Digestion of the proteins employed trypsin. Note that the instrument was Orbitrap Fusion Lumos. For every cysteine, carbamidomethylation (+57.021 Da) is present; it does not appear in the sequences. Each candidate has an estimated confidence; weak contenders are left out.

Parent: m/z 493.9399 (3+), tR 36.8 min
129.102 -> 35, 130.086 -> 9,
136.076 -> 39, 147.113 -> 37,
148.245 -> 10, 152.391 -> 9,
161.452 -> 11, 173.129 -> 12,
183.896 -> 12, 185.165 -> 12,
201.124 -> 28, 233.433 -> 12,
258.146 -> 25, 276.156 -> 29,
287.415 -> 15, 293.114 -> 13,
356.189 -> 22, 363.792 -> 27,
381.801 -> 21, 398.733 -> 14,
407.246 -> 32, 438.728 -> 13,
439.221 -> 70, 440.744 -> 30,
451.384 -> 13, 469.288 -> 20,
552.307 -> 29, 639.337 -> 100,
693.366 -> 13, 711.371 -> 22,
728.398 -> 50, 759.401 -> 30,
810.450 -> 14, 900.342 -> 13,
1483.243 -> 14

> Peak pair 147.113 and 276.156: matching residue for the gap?
Taking the difference yields 129.043, in agreement with glutamate (E), residue mass 129.043.

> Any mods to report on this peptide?
No, none.

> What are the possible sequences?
{"KKIDENISIYEK": 0.99}

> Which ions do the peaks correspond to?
{"y1": 147.113, "y2": 276.156, "y3": 439.221, "y4": 552.307, "y5": 639.337, "b2++": 129.102, "b6": 728.398, "y1-NH3": 130.086, "y2-H2O": 258.146, "b6-NH3": 711.371, "b6-NH3++": 356.189, "IS-CO internal": 173.129, "IS internal": 201.124, "YE internal": 293.114, "Y immonium": 136.076}